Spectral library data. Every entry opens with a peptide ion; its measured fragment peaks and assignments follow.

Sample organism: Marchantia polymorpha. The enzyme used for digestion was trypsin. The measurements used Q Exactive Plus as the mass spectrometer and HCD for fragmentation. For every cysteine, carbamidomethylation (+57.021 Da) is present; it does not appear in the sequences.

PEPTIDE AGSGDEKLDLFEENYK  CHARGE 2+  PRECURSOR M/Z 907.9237
100.881	48	?
100.937	20	?
129.102	66	y1-H2O+
130.086	25	y1-NH3+
136.075	46	imm(Y)
147.113	57	y1+
260.088	15	internal SGD
310.175	74	y2+
317.109	16	internal GSGD
370.135	30	b5-H2O+
388.145	30	b5+
407.195	17	y3-NH3+
424.219	54	y3+
499.176	22	b6-H2O+
517.184	22	b6+
553.261	53	y4+
631.797	16	b12++
645.283	27	b7+
682.306	45	y5+
714.353	28	y11++
740.355	17	b8-H2O+
758.367	55	b8+
800.377	31	y13++
829.372	51	y6+
834.877	16	b15++
843.378	16	?
843.895	46	y14++
872.405	39	y15++
873.393	53	b9+
898.918	76	p-H2O++
942.456	56	y7+
986.475	40	b10+
1057.483	91	y8+
1133.547	27	b11+
1170.564	100	y9+
1262.594	35	b12+
1298.656	44	y10+
1391.628	21	b13+
1427.701	28	y11+
1505.688	28	?
Probability: 99%

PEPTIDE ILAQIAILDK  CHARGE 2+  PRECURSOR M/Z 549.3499
101.071	7	imm(Q)
120.081	8	?
129.102	10	y1-H2O+
136.075	6	?
147.112	11	y1+
185.128	8	internal LA
185.164	17	?
199.180	100	a2+
200.103	16	internal AQ
201.123	7	internal LD-CO
213.159	13	?
227.175	53	b2+
229.116	5	internal LD
245.076	8	?
262.140	12	y2+
298.211	14	b3+
313.186	17	internal LAQ
360.102	6	?
375.223	20	y3+
384.224	17	internal AQIA
426.269	8	b4+
442.761	7	?
447.233	8	?
475.128	6	?
488.307	13	y4+
497.308	15	?
499.304	7	?
559.344	22	y5+
610.389	6	b6+
672.428	24	y6+
688.377	9	?
753.422	8	?
783.461	9	y7-NH3+
799.436	6	?
800.487	12	y7+
858.485	8	?
871.523	78	y8+
884.520	14	?
959.535	11	?
984.607	20	y9+
Probability: 99%

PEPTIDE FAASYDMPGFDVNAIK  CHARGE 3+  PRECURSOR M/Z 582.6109
104.053	63	imm(M)
120.081	100	imm(F)
129.102	12	y1-H2O+
130.086	13	y1-NH3+
136.075	24	imm(Y)
147.113	26	y1+
155.081	21	internal PG
157.097	7	?
159.076	9	internal AS
191.117	24	a2+
201.123	28	?
219.112	38	b2+
229.117	18	?
260.196	9	y2+
279.093	8	?
290.148	16	b3+
359.169	7	b4-H2O+
366.128	21	internal SYD
377.179	9	b4+
400.182	10	internal DVNA
406.659	9	?
417.174	18	internal PGFD
437.165	18	internal ASYD
445.275	14	y4+
480.759	71	y9++
544.344	16	y5+
607.307	20	?
630.283	7	internal PGFDVN
655.269	20	b6+
659.372	25	y6+
692.365	11	?
701.322	14	?
706.375	8	?
806.440	17	y7+
812.304	7	?
823.403	17	?
863.460	56	y8+
925.393	8	?
936.486	13	?
960.512	62	y9+
Probability: 99%

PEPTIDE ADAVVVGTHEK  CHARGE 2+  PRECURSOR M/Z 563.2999
129.102	27	y1-H2O+
141.066	8	?
143.118	16	internal AV-CO
147.113	14	y1+
159.076	8	a2+
171.113	13	internal AV
171.149	7	internal VV-CO
187.071	30	b2+
199.144	8	internal VV
201.123	6	?
215.139	6	?
230.113	9	a3+
244.166	6	?
258.108	92	b3+
258.144	7	y2-H2O+
261.156	17	?
270.182	7	internal AVV
276.156	6	y2+
286.140	9	internal DAV
303.115	7	?
311.170	16	?
329.181	29	a4+
357.176	42	b4+
385.210	11	y7++
413.215	11	y3+
434.748	7	y8++
448.238	12	?
456.245	19	b5+
514.262	9	y4+
524.246	8	?
540.796	11	?
545.291	8	?
546.237	9	?
571.283	49	y5+
623.317	6	?
652.342	5	y6-H2O+
670.352	72	y6+
769.420	100	y7+
868.491	18	y8+
939.519	12	y9+
Probability: 99%

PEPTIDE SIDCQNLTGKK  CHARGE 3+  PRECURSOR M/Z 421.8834
101.071	6	imm(Q)
105.066	3	?
128.107	6	?
129.102	27	y1-H2O+
130.086	8	y1-NH3+
133.043	3	imm(C(cam))
133.061	18	?
136.076	5	?
141.066	6	internal TG-H2O
147.112	14	y1+
159.076	9	internal TG
173.128	100	a2+
175.119	6	?
185.165	4	?
186.123	7	internal GK
187.071	4	?
201.123	12	b2+
248.070	5	internal DC-CO
259.038	4	?
275.207	3	y2+
276.064	11	internal DC
287.171	3	internal TGK
328.644	3	?
332.228	7	y3+
359.191	3	?
411.727	3	?
412.672	3	?
433.277	16	y4+
466.176	3	?
466.239	3	y8-NH3++
474.749	10	y8++
518.164	3	internal DCQN
523.749	5	y9-NH3++
532.262	18	y9++
546.360	4	y5+
643.375	3	y6-NH3+
660.400	9	y6+
717.368	6	?
771.437	7	y7-NH3+
788.461	8	y7+
Probability: 99%